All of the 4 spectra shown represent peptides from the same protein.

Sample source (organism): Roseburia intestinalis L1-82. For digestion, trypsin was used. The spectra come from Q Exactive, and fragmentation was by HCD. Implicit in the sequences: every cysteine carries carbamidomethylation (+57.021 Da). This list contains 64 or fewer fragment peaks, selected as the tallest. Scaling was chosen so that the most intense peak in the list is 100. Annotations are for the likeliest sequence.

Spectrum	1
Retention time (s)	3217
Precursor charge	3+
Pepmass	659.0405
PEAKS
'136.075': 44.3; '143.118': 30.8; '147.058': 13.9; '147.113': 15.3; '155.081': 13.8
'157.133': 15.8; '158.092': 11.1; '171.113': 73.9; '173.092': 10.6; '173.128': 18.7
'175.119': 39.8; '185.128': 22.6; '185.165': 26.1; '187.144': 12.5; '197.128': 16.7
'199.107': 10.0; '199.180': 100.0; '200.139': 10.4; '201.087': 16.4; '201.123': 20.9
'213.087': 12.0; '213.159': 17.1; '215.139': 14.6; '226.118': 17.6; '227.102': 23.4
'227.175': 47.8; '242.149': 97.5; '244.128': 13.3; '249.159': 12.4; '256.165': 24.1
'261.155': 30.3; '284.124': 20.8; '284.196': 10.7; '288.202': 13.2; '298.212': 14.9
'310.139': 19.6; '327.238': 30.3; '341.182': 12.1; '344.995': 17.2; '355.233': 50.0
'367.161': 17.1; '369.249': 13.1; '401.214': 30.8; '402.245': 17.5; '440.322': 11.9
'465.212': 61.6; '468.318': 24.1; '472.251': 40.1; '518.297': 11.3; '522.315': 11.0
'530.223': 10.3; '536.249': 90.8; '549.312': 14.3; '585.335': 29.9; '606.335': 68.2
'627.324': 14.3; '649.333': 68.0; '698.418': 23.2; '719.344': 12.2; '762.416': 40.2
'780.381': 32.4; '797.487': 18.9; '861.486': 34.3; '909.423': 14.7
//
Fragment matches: 147.113 = y1 +K, 261.155 = y2 +N, 465.212 = y4 +GM(+15.99), 536.249 = y5 +A, 649.333 = y6 +L, 762.416 = y7 +I, 861.486 = y8 +V, 171.113 = b2 +VA, 242.149 = b3 +A, 355.233 = b4 +L, 468.318 = b5 +I, 244.128 = y2-NH3, 401.214 = y4-CH4SO, 472.251 = y5-CH4SO, 585.335 = y6-CH4SO, 698.418 = y7-CH4SO, 797.487 = y8-CH4SO, 143.118 = a2, 327.238 = a4, 440.322 = a5, 256.165 = internal AAL, 284.124 = internal GPE, 298.212 = internal ALI, 369.249 = internal AALI, 136.075 = immonium Y
Candidate sequences:
1. VAALIYGPETVVILAGM(+15.99)NK, 0.99

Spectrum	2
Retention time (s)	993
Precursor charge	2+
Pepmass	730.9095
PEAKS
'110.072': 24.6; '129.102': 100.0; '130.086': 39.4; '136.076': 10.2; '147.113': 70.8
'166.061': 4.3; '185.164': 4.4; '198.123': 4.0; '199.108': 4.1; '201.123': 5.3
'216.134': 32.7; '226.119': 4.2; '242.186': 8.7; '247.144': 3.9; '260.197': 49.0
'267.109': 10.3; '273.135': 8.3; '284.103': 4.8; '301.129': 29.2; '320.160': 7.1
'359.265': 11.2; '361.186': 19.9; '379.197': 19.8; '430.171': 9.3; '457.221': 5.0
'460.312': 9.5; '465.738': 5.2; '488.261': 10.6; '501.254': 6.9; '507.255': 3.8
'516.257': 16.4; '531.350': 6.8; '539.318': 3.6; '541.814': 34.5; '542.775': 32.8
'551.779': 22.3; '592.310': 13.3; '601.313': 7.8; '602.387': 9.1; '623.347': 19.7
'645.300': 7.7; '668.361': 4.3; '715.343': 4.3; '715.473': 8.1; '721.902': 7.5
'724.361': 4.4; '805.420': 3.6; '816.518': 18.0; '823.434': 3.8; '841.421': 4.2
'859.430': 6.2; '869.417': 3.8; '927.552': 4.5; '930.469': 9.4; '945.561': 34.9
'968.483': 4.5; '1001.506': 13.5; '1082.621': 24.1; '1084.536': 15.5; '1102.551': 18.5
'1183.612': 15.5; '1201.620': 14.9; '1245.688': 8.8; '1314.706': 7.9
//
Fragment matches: 147.113 = y1 +K, 260.197 = y2 +I, 359.265 = y3 +V, 460.312 = y4 +T, 531.350 = y5 +A, 602.387 = y6 +A, 715.473 = y7 +L, 816.518 = y8 +T, 945.561 = y9 +E, 1082.621 = y10 +H, 541.814 = y10(2+), 1245.688 = y11 +Y, 623.347 = y11(2+), 216.134 = b2 +SK, 379.197 = b3 +Y, 516.257 = b4 +H, 645.300 = b5 +E, 859.430 = b7 +TL, 930.469 = b8 +A, 465.738 = b8(2+), 1001.506 = b9 +A, 501.254 = b9(2+), 1102.551 = b10 +T, 551.779 = b10(2+), 1201.620 = b11 +V, 601.313 = b11(2+), 1314.706 = b12 +I, 129.102 = y1-H2O, 130.086 = y1-NH3, 242.186 = y2-H2O, 927.552 = y9-H2O, 198.123 = b2-H2O, 199.108 = b2-NH3, 361.186 = b3-H2O, 841.421 = b7-H2O, 457.221 = b8-NH3(2+), 1084.536 = b10-H2O, 542.775 = b10-H2O(2+), 1183.612 = b11-H2O, 592.310 = b11-H2O(2+), 488.261 = a4, 721.902 = p-H2O(2+), 201.123 = internal TV, 267.109 = internal HE, 273.135 = internal YH-CO, 301.129 = internal YH, 430.171 = internal YHE, 110.072 = immonium H, 136.076 = immonium Y
Candidate sequences:
1. SKYHETLAATVIK, 0.99

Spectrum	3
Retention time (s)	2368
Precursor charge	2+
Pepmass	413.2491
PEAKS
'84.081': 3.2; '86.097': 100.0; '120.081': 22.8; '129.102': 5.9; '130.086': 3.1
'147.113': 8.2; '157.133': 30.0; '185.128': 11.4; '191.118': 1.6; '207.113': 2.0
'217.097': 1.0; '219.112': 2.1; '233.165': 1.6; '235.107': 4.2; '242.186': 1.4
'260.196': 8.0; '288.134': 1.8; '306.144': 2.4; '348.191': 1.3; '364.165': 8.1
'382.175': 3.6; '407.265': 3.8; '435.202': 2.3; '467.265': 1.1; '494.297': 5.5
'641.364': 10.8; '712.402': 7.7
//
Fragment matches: 147.113 = y1 +K, 260.196 = y2 +L, 407.265 = y3 +F, 494.297 = y4 +S, 641.364 = y5 +F, 712.402 = y6 +A, 185.128 = b2 +LA, 129.102 = y1-H2O, 130.086 = y1-NH3, 242.186 = y2-H2O, 348.191 = y6-NH3(2+), 157.133 = a2, 191.118 = internal AF-CO, 207.113 = internal FS-CO, 217.097 = internal FS-H2O, 219.112 = internal AF, 235.107 = internal FS, 288.134 = internal AFS-H2O, 306.144 = internal AFS, 364.165 = internal FSF-H2O, 382.175 = internal FSF, 84.081 = immonium K-NH3, 86.097 = immonium L/I, 120.081 = immonium F
Candidate sequences:
1. LAFSFLK, 0.99

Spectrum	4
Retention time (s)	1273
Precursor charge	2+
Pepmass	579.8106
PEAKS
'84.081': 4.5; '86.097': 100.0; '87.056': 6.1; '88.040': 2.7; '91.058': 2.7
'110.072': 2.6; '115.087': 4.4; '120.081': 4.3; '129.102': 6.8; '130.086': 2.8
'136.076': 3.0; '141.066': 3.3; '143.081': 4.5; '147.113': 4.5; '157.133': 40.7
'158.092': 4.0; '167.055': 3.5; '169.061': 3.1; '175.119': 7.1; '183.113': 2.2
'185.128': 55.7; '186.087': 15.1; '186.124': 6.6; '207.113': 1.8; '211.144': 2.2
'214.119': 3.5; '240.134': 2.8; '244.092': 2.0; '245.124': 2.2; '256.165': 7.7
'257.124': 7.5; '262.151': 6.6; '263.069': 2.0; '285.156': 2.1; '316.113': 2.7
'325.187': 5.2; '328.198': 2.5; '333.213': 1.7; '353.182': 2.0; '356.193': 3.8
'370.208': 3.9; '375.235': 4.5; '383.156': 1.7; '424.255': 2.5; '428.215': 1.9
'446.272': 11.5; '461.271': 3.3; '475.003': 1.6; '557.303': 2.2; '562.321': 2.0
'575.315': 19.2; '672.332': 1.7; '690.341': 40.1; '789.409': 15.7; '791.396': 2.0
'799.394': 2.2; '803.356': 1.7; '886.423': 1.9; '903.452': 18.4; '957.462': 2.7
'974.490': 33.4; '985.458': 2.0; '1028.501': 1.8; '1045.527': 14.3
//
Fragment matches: 175.119 = y1 +R, 262.151 = y2 +S, 375.235 = y3 +L, 446.272 = y4 +A, 575.315 = y5 +E, 690.341 = y6 +D, 789.409 = y7 +V, 903.452 = y8 +N, 974.490 = y9 +A, 1045.527 = y10 +A, 185.128 = b2 +IA, 256.165 = b3 +A, 370.208 = b4 +N, 158.092 = y1-NH3, 245.124 = y2-NH3, 557.303 = y5-H2O, 672.332 = y6-H2O, 886.423 = y8-NH3, 957.462 = y9-NH3, 1028.501 = y10-NH3, 353.182 = b4-NH3, 157.133 = a2, 115.087 = internal AA-CO, 143.081 = internal AA, 186.087 = internal AN, 186.124 = internal NV-CO, 214.119 = internal NV, 257.124 = internal AAN, 285.156 = internal ANV, 316.113 = internal DEA, 356.193 = internal AANV, 86.097 = immonium L/I, 87.056 = immonium N, 88.040 = immonium D
Candidate sequences:
1. IAANVDEALSR, 0.99

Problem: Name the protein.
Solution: LUD domain-containing protein (RIL182_01604, C7G828).

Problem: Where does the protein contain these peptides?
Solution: SKYHETLAATVIK (6-18), LAFSFLK (39-45), VAALIYGPETVVILAGMNK (123-141), IAANVDEALSR (142-152).

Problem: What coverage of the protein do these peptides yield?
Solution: Coverage 23% (50/213 residues).